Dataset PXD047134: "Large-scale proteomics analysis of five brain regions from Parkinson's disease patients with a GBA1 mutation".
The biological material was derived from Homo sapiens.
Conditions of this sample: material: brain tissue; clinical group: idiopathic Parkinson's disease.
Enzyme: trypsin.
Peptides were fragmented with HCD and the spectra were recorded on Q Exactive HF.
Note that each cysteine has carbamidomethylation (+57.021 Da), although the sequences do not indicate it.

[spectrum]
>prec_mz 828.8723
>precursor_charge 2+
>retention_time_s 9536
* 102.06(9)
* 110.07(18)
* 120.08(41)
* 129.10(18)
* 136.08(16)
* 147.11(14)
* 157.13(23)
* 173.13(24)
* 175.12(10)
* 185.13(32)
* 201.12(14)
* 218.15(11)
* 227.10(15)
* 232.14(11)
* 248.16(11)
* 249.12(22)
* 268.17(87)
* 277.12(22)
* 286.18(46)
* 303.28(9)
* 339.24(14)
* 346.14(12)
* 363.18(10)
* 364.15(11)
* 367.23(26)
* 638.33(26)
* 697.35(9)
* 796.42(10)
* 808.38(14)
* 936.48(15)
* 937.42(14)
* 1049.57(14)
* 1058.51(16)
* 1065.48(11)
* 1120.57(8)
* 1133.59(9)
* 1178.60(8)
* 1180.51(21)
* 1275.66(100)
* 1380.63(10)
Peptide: FESLDQEMNSLMGR
Reliability: very high
Other possibilities: none
Modified residues: none; Calculated monoisotopic mass: 1655.7283 Da; Bond coverage: 9 of 13; Source protein: Spectrin beta chain, non-erythrocytic 4 (SPTBN4, Q9H254); Protein positions: 923-936; Protein's organism: Homo sapiens; Stretches of unproven order: F1-E2, M8-L11
Peak annotations: imm F = 120.08, a2 = 249.12, b2 = 277.12, y10 = 1180.51, y8 = 937.42, y7 = 808.38, b3-H2O = 346.14, y9 = 1065.48, y2 = 232.14, b3 = 364.15, y12 = 1380.63, y1 = 175.12, y3 = 363.18, imm E = 102.06